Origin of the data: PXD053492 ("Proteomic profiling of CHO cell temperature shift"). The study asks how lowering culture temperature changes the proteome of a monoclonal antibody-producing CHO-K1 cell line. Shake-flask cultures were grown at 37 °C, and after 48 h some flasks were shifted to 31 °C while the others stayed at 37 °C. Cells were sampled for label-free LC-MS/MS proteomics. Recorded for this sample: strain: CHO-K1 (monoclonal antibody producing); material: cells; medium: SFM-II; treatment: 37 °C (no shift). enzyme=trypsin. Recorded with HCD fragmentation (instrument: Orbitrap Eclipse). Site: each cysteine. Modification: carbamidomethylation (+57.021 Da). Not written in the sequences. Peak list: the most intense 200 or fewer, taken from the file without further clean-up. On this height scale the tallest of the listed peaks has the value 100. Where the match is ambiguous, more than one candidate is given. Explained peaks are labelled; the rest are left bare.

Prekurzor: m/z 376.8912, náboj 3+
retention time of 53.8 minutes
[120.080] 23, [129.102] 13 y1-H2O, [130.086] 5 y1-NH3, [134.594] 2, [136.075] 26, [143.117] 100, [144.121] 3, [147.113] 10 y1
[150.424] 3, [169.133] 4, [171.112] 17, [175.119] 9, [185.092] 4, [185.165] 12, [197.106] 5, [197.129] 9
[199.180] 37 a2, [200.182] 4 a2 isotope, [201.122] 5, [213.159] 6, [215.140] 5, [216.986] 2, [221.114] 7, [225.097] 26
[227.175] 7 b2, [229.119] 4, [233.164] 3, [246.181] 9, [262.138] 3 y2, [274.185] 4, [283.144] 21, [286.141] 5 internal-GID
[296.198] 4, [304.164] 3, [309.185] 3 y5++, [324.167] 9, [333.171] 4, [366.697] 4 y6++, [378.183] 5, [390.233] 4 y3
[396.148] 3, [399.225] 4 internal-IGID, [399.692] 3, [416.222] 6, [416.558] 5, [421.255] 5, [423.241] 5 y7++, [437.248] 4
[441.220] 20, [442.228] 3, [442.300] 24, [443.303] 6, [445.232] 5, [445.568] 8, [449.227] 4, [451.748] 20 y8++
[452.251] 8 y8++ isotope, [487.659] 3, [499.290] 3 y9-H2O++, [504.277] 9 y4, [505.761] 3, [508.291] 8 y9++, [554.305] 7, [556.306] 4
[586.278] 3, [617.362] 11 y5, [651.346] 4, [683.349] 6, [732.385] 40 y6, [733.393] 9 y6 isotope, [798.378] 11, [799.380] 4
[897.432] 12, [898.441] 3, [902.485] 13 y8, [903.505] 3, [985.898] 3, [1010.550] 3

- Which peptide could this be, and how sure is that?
  IIGIDINKDK (confidence 99%)

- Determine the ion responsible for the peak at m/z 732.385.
  The peak at m/z 732.385 comes from y6, that is, the last 6 residues (DINKDK), charge 1+.

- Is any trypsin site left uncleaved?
  1, on the C-terminal side of K8.